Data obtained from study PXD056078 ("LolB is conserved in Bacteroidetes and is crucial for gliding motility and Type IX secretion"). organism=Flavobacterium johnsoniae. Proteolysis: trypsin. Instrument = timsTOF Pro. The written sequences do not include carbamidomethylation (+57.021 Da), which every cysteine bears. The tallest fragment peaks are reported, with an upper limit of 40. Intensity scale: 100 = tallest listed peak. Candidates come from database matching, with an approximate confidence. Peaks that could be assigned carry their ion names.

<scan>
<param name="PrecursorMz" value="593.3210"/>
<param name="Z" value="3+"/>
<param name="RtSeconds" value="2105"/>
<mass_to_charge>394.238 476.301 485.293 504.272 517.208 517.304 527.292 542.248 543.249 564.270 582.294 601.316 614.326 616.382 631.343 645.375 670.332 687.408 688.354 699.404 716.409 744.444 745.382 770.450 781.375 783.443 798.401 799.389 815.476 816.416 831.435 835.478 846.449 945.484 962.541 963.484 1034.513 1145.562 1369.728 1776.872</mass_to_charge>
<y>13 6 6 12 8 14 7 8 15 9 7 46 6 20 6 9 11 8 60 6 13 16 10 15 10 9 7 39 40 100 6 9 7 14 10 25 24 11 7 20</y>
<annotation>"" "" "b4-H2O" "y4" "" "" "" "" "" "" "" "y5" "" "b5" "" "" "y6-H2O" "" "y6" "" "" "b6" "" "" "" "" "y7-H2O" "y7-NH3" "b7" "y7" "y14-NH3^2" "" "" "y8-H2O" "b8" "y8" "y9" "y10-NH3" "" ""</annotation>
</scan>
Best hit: VKQFLQAFQSPEVEK
Posterior probability: 99%
Could also be: nothing close
Calculated monoisotopic mass: 1776.9410 Da; Precursor mass error: +0.1 ppm; Intensity explained: 67%; Bond coverage: 7 of 14; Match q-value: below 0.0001; From protein: Lipoprotein (SAMN05444388_11834, A0A1M5VLB3); Position in protein: 242-256; Residues the ladder does not order: V1-L5, E12-K15